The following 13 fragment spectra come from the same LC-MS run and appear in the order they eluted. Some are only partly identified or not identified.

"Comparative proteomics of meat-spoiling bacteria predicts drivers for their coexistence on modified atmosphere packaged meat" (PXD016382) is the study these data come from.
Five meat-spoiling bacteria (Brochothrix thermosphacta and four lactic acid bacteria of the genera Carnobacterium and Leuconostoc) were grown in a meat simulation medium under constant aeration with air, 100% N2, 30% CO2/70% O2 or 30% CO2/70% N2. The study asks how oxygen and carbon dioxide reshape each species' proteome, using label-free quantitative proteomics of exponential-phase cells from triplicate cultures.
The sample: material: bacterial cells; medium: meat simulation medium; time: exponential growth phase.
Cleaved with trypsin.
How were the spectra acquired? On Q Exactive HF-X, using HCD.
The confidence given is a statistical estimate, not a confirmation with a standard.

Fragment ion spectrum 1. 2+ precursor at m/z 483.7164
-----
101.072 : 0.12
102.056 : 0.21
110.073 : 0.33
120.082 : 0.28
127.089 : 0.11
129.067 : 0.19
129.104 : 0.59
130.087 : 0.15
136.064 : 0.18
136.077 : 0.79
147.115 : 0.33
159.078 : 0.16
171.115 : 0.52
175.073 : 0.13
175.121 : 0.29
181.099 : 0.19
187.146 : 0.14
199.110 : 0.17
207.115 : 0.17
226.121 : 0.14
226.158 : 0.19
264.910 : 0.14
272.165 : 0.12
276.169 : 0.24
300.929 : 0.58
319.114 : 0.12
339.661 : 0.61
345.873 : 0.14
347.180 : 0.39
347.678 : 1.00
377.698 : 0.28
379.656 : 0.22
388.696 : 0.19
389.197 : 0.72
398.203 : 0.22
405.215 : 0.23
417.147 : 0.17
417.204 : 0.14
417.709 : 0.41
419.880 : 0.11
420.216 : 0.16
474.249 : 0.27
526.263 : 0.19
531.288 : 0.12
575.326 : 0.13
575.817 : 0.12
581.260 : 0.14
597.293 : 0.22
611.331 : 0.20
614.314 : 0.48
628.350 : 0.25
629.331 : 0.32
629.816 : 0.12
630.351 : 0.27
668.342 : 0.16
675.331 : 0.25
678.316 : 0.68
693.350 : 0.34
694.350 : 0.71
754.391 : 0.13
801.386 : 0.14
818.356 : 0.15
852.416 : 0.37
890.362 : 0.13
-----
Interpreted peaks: y1 = 175.12 | y4 = 581.26 | y5 = 678.32 | y5(2+) = 339.66 | b2 = 175.07 | y5-64 = 614.31 | immonium Q = 101.07
Top hit: SSNPMM(ox)QR, 0.45 / SSNPM(ox)MQR, 0.45

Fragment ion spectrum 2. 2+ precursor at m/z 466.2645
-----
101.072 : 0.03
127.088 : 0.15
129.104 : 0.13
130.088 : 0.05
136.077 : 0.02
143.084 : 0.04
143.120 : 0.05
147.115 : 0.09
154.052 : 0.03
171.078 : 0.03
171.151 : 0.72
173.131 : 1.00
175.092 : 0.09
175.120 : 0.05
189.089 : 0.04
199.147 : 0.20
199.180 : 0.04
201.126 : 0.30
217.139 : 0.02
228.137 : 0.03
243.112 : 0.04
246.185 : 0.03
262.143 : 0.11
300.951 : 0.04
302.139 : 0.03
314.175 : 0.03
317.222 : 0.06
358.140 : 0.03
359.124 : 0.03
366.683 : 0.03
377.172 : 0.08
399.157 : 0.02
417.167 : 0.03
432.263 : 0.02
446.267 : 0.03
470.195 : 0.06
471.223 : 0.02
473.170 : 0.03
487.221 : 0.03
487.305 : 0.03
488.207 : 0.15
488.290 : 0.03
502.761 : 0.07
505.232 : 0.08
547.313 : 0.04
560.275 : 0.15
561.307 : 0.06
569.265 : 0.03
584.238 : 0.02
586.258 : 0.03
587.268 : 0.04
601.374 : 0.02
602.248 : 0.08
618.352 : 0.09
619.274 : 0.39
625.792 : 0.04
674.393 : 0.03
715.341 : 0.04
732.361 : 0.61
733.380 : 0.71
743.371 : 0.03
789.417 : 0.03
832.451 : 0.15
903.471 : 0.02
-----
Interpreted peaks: y1 = 147.12 | y2 = 246.19 | y3 = 317.22 | y4 = 446.27 | y5 = 547.31 | y6 = 618.35 | y7 = 733.38 | y8 = 832.45 | b2 = 199.15 | b3 = 314.18 | y1-18 = 129.10 | y1-17 = 130.09 | a2 = 171.15 | int. ATE = 302.14 | int. DATE = 417.17
Top hit: VVDATEAVK, 0.99
Elemental formula: C40H70N10O15
Calculated mass: 930.5022 Da
Mass error: +13.1 ppm

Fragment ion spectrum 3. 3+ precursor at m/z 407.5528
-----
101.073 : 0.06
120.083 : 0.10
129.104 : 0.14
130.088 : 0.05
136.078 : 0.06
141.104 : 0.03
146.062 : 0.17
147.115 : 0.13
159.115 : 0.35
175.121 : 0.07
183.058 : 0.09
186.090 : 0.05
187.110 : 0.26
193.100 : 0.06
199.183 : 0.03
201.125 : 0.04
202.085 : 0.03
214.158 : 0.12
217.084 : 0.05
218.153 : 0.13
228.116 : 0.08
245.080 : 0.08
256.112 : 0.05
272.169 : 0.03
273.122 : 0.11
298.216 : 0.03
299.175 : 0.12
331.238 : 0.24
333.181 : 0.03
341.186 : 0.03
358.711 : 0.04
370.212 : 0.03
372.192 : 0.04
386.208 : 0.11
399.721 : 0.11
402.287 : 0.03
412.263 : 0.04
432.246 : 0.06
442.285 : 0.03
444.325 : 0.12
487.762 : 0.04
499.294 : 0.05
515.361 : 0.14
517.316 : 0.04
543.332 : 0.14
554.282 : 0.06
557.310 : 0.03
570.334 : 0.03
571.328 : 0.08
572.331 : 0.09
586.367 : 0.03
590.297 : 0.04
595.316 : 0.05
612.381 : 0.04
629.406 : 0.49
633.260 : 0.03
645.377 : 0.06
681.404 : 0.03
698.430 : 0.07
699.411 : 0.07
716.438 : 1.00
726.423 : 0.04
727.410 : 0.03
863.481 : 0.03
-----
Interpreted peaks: y1 = 175.12 | y3 = 402.29 | y4 = 517.32 | y5 = 645.38 | y6(2+) = 358.71 | y7 = 863.48 | y7(2+) = 432.25 | y9(2+) = 554.28 | y8-18(2+) = 487.76 | a2 = 201.13 | immonium Q = 101.07 | immonium F = 120.08
Top hit: IDEFAQDKVR, 0.90
Elemental formula: C53H85N15O18
Calculated mass: 1219.6197 Da
Mass error: +13.8 ppm
Probably co-isolated: VSNAILAK, 2+, precursor 408.26. Ions: y1 = 147.12 | b2 = 187.11 | y2 = 218.15 | y3 = 331.24 | b4 = 372.19 | y4 = 444.33 | y5 = 515.36 | y6 = 629.41 | y7 = 716.44

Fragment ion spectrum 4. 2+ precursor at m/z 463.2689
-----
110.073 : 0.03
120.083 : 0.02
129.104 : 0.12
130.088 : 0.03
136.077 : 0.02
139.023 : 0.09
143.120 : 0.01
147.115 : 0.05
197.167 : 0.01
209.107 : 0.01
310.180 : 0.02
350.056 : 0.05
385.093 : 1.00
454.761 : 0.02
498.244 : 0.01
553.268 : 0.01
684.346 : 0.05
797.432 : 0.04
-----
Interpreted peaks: y1 = 147.12 | y2 = 310.18 | y4 = 498.24 | y6 = 684.35 | y7 = 797.43 | y1-18 = 129.10 | y1-17 = 130.09 | immonium Y = 136.08
Top hit: KLSVGMYK, 0.90
Elemental formula: C42H72N10O11S
Calculated mass: 924.5103 Da
Mass error: +14.0 ppm

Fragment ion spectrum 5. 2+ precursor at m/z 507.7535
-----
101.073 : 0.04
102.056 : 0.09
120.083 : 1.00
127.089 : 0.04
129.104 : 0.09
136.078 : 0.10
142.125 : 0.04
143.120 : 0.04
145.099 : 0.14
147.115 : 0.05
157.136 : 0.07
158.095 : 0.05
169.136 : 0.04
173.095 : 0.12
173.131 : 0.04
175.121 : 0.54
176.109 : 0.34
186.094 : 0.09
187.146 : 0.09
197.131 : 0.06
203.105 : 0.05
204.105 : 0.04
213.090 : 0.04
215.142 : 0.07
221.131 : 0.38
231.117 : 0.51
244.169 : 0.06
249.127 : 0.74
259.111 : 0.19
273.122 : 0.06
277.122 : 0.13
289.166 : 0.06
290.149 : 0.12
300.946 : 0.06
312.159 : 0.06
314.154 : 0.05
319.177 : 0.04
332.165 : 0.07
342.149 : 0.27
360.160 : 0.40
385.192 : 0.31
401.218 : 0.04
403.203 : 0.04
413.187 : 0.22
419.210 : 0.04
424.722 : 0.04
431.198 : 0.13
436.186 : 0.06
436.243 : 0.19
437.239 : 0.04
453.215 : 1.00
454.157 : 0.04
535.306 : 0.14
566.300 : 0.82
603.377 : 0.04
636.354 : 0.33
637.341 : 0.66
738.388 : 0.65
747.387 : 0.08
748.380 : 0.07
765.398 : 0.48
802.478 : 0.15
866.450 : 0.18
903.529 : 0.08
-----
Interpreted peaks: y1 = 175.12 | y2 = 290.15 | y3 = 453.22 | y4 = 566.30 | y5 = 637.34 | y5(2+) = 319.18 | y6 = 738.39 | b2 = 277.12 | y1-17 = 158.10 | y2-17 = 273.12 | y3-17 = 436.19 | b2-18 = 259.11 | b3-18 = 360.16 | b4-18 = 431.20 | a1 = 102.06 | a2 = 249.13 | int. TA-28 = 145.10 | int. TA = 173.10 | immonium F = 120.08 | immonium Y = 136.08
Top hit: EFTAIYDR, 0.99
Elemental formula: C46H67N11O15
Calculated mass: 1013.4818 Da
Mass error: +10.5 ppm
Probably co-isolated: FTETVFNR, 2+, precursor 507.26. Ions: y2 = 289.17 | y4 = 535.31 | y5 = 636.35 | y6 = 765.40 | y7 = 866.45

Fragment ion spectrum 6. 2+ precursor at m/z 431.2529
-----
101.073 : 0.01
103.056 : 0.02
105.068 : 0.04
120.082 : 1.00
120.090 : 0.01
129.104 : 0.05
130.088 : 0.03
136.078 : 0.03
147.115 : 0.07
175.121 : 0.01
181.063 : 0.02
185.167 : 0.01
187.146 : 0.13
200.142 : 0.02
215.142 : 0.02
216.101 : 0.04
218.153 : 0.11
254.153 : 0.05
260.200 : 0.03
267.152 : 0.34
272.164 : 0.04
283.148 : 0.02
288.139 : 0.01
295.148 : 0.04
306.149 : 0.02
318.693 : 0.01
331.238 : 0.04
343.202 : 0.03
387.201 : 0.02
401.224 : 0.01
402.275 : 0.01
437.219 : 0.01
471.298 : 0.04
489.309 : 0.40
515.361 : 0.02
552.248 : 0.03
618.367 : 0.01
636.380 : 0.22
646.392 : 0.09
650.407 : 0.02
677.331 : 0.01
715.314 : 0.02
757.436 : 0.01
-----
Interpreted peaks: y1 = 147.12 | y2 = 260.20 | y3 = 331.24 | y4 = 402.28 | y5 = 515.36 | b2 = 216.10 | y1-18 = 129.10 | y1-17 = 130.09 | y7-17 = 757.44 | immonium Q = 101.07
Top hit: SQMLAALK, 0.90
Elemental formula: C37H68N10O11S
Calculated mass: 860.4790 Da
Mass error: +14.2 ppm

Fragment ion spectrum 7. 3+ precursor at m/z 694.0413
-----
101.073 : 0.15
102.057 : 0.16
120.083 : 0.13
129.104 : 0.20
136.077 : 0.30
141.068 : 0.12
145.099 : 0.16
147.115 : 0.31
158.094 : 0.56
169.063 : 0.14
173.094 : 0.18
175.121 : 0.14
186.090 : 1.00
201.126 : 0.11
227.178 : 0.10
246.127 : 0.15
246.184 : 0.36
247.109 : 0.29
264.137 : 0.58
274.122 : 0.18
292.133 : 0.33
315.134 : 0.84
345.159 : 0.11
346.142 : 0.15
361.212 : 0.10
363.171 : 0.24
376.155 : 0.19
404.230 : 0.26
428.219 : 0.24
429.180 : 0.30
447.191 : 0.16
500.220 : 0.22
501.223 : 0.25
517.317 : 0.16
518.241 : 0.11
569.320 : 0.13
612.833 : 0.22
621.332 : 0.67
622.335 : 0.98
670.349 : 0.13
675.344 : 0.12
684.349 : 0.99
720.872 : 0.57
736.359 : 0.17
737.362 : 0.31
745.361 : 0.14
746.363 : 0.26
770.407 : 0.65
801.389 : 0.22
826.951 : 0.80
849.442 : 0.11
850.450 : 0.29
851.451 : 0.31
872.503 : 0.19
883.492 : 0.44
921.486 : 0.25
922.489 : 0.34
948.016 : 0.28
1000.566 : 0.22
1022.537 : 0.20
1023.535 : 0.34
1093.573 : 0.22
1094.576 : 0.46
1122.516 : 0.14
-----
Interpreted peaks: y1 = 175.12 | y3 = 404.23 | y4 = 517.32 | y7 = 872.50 | y8 = 1000.57 | y9(2+) = 569.32 | y10(2+) = 612.83 | y11(2+) = 670.35 | y12(2+) = 720.87 | y13(2+) = 770.41 | y14(2+) = 826.95 | y15(2+) = 883.49 | y16(2+) = 948.02 | b2 = 186.09 | b3 = 315.13 | b4 = 428.22 | b2-17 = 169.06 | a2 = 158.09 | immonium Q = 101.07 | immonium E = 102.06
Top hit: NAEILVTDSHQNQLLTQR, 0.99
Elemental formula: C87H146N28O31
Calculated mass: 2079.0709 Da
Mass error: +15.0 ppm

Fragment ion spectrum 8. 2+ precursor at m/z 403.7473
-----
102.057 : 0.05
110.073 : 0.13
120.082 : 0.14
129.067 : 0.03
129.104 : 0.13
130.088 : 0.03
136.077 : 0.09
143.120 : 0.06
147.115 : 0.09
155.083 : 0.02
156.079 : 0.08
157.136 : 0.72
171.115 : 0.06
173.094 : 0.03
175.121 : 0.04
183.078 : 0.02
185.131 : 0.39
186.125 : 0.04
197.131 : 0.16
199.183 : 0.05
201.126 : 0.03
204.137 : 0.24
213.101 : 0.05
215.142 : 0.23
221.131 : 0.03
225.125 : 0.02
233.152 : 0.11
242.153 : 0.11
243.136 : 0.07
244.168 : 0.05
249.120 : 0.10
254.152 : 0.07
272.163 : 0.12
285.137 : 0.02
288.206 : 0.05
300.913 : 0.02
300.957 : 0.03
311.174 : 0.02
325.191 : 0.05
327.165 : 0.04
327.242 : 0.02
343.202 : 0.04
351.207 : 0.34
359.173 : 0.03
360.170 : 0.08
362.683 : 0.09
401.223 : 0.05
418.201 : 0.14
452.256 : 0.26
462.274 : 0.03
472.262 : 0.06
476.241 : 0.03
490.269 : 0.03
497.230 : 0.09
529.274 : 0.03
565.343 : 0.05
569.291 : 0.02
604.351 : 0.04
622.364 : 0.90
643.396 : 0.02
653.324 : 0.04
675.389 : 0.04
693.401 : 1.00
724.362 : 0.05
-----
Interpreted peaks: y1 = 147.12 | y2 = 204.14 | y3 = 351.21 | y4 = 452.26 | y5 = 565.34 | y6 = 622.36 | y7 = 693.40 | b2 = 185.13 | b3 = 242.15 | y1-18 = 129.10 | y1-17 = 130.09 | y2-18 = 186.13 | y6-18 = 604.35 | y7-18 = 675.39 | a2 = 157.14 | int. AG = 129.07 | int. GL-28 = 143.12 | int. GL = 171.12 | int. LT-18 = 197.13 | int. LT = 215.14 | int. GLT-18 = 254.15 | int. GLT = 272.16 | int. AGLT = 343.20 | immonium F = 120.08
Top hit: IAGLTFGK, 0.99
Elemental formula: C38H63N9O10
Calculated mass: 805.4698 Da
Mass error: +12.7 ppm

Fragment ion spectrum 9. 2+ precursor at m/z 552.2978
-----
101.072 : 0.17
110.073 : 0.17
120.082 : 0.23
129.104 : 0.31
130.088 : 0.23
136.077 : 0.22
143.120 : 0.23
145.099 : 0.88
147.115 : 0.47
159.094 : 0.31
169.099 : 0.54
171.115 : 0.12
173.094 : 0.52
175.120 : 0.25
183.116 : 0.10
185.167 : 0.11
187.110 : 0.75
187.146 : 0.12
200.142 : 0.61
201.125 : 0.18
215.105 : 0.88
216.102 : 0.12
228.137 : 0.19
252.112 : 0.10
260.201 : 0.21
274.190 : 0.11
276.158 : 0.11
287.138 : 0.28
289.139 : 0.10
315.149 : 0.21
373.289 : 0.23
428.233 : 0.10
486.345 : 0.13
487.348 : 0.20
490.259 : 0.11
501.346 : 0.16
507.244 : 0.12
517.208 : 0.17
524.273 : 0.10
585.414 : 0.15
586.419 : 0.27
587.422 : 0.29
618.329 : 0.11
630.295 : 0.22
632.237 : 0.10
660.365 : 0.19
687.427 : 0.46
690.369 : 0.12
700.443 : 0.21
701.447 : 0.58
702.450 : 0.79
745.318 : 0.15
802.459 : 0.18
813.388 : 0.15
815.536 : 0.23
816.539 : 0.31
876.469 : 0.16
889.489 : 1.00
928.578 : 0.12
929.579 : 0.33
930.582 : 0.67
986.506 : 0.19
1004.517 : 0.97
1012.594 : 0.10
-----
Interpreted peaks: y1 = 147.12 | y2 = 260.20 | y3 = 373.29 | y4 = 501.35 | y5 = 687.43 | y6 = 802.46 | y7 = 889.49 | y8 = 1004.52 | b2 = 215.11 | y1-18 = 129.10 | y1-17 = 130.09 | y8-18 = 986.51 | a2 = 187.11 | int. WQL = 428.23 | int. SDWQ = 517.21 | immonium Q = 101.07 | immonium W = 159.09
Top hit: VDSDWQLLK, 0.99
Elemental formula: C50H78N12O16
Calculated mass: 1102.5659 Da
Mass error: +13.7 ppm

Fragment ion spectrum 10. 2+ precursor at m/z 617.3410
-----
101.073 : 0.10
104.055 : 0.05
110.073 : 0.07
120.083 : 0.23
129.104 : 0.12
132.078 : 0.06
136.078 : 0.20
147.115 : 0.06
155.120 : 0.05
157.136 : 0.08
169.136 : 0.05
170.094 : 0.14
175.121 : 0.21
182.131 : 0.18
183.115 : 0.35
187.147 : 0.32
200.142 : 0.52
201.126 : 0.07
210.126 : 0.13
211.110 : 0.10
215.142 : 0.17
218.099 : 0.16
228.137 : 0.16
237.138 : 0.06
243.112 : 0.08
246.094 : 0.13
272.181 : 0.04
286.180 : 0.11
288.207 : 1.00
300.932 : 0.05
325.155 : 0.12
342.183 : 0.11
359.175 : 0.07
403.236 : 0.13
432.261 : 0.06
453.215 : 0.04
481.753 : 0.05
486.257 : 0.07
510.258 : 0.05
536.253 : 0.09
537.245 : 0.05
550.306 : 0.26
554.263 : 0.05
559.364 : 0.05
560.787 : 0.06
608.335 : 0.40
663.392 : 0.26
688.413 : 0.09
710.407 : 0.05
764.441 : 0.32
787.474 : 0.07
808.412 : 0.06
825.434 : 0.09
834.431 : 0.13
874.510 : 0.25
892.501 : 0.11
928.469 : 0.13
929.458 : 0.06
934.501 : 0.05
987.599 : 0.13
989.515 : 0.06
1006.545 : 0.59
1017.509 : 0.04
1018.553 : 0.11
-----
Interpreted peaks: y1 = 175.12 | y2 = 288.21 | y3 = 403.24 | y4 = 550.31 | y5 = 663.39 | y6 = 764.44 | y7 = 892.50 | y8 = 1006.55 | b2 = 228.14 | b3 = 342.18 | y8-17 = 989.52 | b2-18 = 210.13 | b2-17 = 211.11 | b3-17 = 325.16 | b4-17 = 453.22 | b5-17 = 554.26 | b8-18 = 928.47 | b8-17 = 929.46 | a1 = 101.07 | a2 = 200.14 | parent-18(2+) = 608.34 | int. TL-28 = 187.15 | int. TL = 215.14 | int. NQ = 243.11 | immonium F = 120.08
Top hit: QVNQTLFDLR, 0.99
Elemental formula: C54H88N16O17
Calculated mass: 1232.6513 Da
Mass error: +13.0 ppm

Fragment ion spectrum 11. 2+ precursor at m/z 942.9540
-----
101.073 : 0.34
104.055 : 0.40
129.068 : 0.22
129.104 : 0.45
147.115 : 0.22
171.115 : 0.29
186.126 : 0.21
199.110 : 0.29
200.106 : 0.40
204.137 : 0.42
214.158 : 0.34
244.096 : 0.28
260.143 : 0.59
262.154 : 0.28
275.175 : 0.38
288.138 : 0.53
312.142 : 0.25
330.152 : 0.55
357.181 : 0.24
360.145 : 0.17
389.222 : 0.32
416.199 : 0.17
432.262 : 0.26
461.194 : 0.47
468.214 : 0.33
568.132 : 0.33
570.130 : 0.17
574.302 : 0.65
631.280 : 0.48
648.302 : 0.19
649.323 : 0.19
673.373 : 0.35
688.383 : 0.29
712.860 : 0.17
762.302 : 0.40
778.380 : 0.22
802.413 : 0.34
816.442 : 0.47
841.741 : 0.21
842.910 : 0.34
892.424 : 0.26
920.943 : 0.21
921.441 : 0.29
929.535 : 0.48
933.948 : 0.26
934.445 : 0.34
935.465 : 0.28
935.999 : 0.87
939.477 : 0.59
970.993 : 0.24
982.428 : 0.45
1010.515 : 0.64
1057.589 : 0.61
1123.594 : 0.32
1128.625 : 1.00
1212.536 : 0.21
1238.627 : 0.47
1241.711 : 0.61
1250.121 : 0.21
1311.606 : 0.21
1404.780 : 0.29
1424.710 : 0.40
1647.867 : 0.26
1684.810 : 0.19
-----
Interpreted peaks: y1 = 147.12 | y2 = 204.14 | y3 = 275.18 | y4 = 389.22 | y6 = 574.30 | y7 = 673.37 | y8 = 802.41 | y9 = 939.48 | y10 = 1010.52 | y11 = 1123.59 | y12 = 1238.63 | y13 = 1424.71 | y13(2+) = 712.86 | y14(2+) = 778.38 | y16(2+) = 892.42 | b2 = 199.11 | b3 = 330.15 | b4 = 461.19 | b6 = 762.30 | b10 = 1212.54 | b11 = 1311.61 | y1-18 = 129.10 | y2-18 = 186.13 | b3-18 = 312.14 | a2 = 171.12 | parent-18(2+) = 933.95 | parent-17(2+) = 934.45 | int. AG = 129.07 | int. PMM = 360.15 | immonium Q = 101.07 | immonium M = 104.06
Top hit: TPMMWDIAHEVGQNAGK, 0.99
Elemental formula: C81H125N23O25S2
Calculated mass: 1883.8658 Da
Mass error: +14.6 ppm

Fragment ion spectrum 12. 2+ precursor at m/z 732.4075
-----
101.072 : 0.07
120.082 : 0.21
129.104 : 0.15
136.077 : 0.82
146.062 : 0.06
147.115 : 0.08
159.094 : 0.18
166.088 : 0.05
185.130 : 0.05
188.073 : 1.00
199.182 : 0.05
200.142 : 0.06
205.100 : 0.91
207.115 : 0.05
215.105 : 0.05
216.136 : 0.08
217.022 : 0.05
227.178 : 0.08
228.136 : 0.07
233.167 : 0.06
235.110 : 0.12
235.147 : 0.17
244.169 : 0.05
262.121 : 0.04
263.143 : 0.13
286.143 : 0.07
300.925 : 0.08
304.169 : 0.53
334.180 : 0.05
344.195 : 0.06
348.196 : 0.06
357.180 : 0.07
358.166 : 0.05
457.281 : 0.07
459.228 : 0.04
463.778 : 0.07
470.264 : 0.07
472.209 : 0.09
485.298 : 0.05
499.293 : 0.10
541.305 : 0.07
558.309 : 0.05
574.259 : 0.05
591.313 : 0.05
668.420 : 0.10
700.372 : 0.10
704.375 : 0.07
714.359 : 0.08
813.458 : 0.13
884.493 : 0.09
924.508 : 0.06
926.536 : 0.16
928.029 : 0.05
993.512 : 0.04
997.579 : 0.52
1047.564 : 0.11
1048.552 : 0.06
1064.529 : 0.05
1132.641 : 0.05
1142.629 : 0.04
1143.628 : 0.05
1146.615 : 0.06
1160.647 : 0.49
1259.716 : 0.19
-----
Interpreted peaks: y1 = 205.10 | y2 = 304.17 | b2 = 216.14 | b3 = 344.20 | b4 = 457.28 | b7 = 700.37 | b8 = 813.46 | b9 = 926.54 | b9(2+) = 463.78 | b10 = 997.58 | b10(2+) = 499.29 | b11 = 1160.65 | b12 = 1259.72 | b11-18 = 1142.63 | b11-17 = 1143.63 | int. LA = 185.13 | int. IL-28 = 199.18 | int. AY-28 = 207.12 | int. IL = 227.18 | int. IGG = 228.14 | int. AY = 235.11 | int. YV-28 = 235.15 | int. YV = 263.14 | int. AYV = 334.18 | int. LAY = 348.20 | int. IGGE = 357.18 | immonium Q = 101.07 | immonium Y = 136.08 | immonium W = 159.09
Top hit: SKQIGGEILAYVW, 0.99
Elemental formula: C69H106N16O19
Calculated mass: 1462.7820 Da
Mass error: +12.6 ppm

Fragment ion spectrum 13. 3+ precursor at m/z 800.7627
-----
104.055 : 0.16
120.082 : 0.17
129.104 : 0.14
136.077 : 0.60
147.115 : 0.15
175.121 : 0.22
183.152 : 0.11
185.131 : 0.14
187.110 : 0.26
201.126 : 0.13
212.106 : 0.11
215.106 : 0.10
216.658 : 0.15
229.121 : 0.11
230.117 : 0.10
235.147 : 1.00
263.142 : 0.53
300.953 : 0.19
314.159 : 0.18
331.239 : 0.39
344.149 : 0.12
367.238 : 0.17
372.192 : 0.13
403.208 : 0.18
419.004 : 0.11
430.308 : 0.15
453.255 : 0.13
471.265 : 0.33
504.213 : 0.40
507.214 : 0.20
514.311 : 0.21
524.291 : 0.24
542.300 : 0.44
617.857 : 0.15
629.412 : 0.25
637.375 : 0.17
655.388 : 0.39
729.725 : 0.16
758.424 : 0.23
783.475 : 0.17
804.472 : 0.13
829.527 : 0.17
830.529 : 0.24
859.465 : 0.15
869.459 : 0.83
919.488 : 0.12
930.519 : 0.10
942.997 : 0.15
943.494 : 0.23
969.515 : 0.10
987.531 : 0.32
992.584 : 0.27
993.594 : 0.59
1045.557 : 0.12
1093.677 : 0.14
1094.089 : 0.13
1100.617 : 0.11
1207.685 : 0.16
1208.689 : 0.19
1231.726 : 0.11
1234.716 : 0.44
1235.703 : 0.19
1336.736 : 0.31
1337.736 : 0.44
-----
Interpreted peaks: y1 = 175.12 | y11 = 1234.72 | y11(2+) = 617.86 | y16(2+) = 869.46 | y17(2+) = 943.00 | b4 = 403.21 | y8-18(2+) = 453.26 | b3-18 = 314.16 | immonium M = 104.06 | immonium F = 120.08 | y17(2+) 13C = 943.49
Top hit: MSIALFPGSFDPLTNGHLDVIR, 0.60 / none of these, 0.40